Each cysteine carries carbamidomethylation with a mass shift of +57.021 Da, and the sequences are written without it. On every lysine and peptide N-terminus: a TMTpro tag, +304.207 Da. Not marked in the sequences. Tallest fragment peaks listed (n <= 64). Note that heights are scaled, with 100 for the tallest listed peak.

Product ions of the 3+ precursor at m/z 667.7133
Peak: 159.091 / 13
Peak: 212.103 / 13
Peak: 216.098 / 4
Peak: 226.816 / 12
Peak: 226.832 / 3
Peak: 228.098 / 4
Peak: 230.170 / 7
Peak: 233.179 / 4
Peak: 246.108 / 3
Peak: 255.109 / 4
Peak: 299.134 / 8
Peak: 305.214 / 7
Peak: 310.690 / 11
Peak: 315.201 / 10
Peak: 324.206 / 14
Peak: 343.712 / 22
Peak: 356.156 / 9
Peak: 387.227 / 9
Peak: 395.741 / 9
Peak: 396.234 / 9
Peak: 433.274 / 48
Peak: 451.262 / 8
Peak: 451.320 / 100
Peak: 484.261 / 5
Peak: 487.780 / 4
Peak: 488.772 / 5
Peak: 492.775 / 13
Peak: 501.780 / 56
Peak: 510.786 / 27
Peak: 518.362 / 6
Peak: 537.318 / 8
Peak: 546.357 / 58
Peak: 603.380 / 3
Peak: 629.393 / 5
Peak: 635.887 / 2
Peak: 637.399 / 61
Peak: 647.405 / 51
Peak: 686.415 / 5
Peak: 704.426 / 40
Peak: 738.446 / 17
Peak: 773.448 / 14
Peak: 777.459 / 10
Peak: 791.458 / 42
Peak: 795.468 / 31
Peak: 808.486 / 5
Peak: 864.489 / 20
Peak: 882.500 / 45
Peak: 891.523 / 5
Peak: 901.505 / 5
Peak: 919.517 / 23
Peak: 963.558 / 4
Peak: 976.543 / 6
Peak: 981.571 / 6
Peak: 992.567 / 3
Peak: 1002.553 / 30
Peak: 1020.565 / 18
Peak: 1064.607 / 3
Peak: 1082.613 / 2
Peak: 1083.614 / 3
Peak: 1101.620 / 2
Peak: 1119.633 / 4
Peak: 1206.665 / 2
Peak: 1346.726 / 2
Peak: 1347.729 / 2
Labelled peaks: {"y(1) +K": 451.320, "y(2) +W": 637.399, "y(3) +T": 738.446, "y(4) +G": 795.468, "y(5) +S": 882.500, "y(6) +V": 981.571, "y(7) +T": 1082.613, "b(1) +Q": 433.274, "b(2) +I": 546.357, "b(3) +T": 647.405, "b(4) +G": 704.426, "b(5) +S": 791.458, "b(6) +Q": 919.517, "b(7) +T": 1020.565, "b(8) +V": 1119.633, "b(9) +S": 1206.665, "y(2)-NH3 2+": 310.690, "y(4)-H2O": 777.459, "y(5)-H2O": 864.489, "y(6)-H2O": 963.558, "y(7)-H2O": 1064.607, "b(3)-H2O": 629.393, "b(4)-H2O": 686.415, "b(5)-H2O": 773.448, "b(6)-H2O": 901.505, "b(7)-H2O": 1002.553, "b(8)-H2O": 1101.620, "b(11)-H2O": 1346.726, "a(2)": 518.362, "a(6)": 891.523, "a(7)": 992.567, "internal SQ": 216.098, "internal TGS-H2O": 228.098, "internal TGS": 246.108, "immonium W": 159.091, "cleaved tag": 305.214, "y(7) iso1": 1083.614, "b(11)-H2O iso1": 1347.729}
Candidate: QITGSQTVSGTWK - very strong
PTMs: only the fixed ones; Formula: C76[13C]14H147N19[15N]4O27; Precursor error: -0.4 ppm; Share of listed intensity explained: 72%; Backbone bonds with an ion: 12 of 12; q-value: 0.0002; Precursor neutral mass: 2000.118 Da

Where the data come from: enzyme=trypsin. Instrument for these spectra: Orbitrap Fusion Lumos.